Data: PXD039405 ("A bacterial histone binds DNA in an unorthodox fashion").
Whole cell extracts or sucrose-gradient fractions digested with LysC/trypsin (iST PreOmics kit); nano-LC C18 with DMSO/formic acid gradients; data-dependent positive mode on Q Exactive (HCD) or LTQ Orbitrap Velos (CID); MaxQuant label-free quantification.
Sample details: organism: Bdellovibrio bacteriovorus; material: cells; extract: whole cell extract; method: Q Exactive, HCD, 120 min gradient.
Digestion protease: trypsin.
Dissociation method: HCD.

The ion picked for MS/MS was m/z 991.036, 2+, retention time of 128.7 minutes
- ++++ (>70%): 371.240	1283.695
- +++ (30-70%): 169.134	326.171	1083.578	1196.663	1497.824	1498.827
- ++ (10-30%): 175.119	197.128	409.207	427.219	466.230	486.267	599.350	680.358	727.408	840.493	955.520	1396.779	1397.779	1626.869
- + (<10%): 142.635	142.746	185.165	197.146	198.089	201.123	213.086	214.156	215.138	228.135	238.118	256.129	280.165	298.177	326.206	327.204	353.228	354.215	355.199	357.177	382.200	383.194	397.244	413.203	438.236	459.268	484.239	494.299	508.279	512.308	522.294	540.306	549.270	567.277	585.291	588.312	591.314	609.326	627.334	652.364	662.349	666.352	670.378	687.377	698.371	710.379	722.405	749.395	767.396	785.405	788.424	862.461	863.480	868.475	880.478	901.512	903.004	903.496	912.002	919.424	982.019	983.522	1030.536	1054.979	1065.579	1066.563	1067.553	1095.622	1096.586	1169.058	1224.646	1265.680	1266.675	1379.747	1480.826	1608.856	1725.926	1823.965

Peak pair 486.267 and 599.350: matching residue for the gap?
A gap of 113.083 fits leucine or isoleucine (L/I), residue mass 113.084.

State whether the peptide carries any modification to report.
No, nothing to report.

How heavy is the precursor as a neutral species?
Neutral mass = 2 × (m/z − 1.00728) = 1980.057 Da.

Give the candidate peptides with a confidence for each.
GTPVETLSLQDLQLDPVR
Probability: 99%

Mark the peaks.
175.12 → y1
371.24 → y3
486.27 → y4
599.35 → y5
727.41 → y6
840.49 → y7
955.52 → y8
1083.58 → y9
1196.66 → y10
1283.70 → y11
1396.78 → y12
1497.82 → y13
1626.87 → y14
1725.93 → y15
863.48 → y15++
912.00 → y16++
256.13 → b3
355.20 → b4
484.24 → b5
585.29 → b6
698.37 → b7
785.41 → b8
353.23 → y3-H2O
354.22 → y3-NH3
710.38 → y6-NH3
1265.68 → y11-H2O
1266.68 → y11-NH3
1379.75 → y12-NH3
1608.86 → y14-H2O
238.12 → b3-H2O
466.23 → b5-H2O
567.28 → b6-H2O
680.36 → b7-H2O
767.40 → b8-H2O
880.48 → b9-H2O
228.14 → a3
327.20 → a4
670.38 → a7
982.02 → p-H2O++
169.13 → internal-PV-CO
197.13 → internal-PV
201.12 → internal-LS
213.09 → internal-DP
215.14 → internal-TL
280.17 → internal-TPV-H2O
298.18 → internal-TPV
326.17 → internal-PVE
357.18 → internal-LQD
427.22 → internal-TPVE
540.31 → internal-PVETL
627.33 → internal-PVETLS
1397.78 → y12 isotope
1498.83 → y13 isotope

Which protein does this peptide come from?
DUF366 domain-containing protein (Bd2230, Q6MKZ6, Bdellovibrio bacteriovorus), residues 147 to 164.